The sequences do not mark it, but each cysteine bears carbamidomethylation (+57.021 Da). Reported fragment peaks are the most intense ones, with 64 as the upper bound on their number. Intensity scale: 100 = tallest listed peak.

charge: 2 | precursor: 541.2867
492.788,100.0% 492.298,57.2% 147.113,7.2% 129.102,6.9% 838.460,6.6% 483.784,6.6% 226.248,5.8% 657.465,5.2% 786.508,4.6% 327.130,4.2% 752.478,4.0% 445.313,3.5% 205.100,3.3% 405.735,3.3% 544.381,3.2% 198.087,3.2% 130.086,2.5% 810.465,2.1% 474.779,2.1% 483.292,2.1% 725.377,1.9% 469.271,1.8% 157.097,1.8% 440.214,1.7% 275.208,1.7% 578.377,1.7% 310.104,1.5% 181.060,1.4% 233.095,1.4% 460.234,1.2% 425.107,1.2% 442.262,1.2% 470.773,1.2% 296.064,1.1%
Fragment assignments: y1 (147.113), y2 (275.208), y4 (445.313), y5 (544.381), y6 (657.465), y7 (786.508), b2 (296.064), b3 (425.107), y1-H2O (129.102), y1-NH3 (130.086), b2-H3PO4 (198.087), b3-H3PO4 (327.130), b4-H3PO4 (440.214), parent-H3PO4 2+ (492.298)
Likeliest peptide: S[Phospho]QELVGLKK [confident]
Error: +0.8 ppm
Matched intensity: 41%
Measured neutral mass: 1080.559 Da
Order not fixed by the main ion series: S1-Q2, G6-L7

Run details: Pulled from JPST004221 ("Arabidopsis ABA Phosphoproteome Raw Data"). Sample: Arabidopsis thaliana. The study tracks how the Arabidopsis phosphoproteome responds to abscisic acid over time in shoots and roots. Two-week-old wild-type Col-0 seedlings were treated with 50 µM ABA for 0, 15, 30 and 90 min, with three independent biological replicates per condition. The digest was prepared with trypsin. Instrument used: Q Exactive. Fragmentation used: HCD.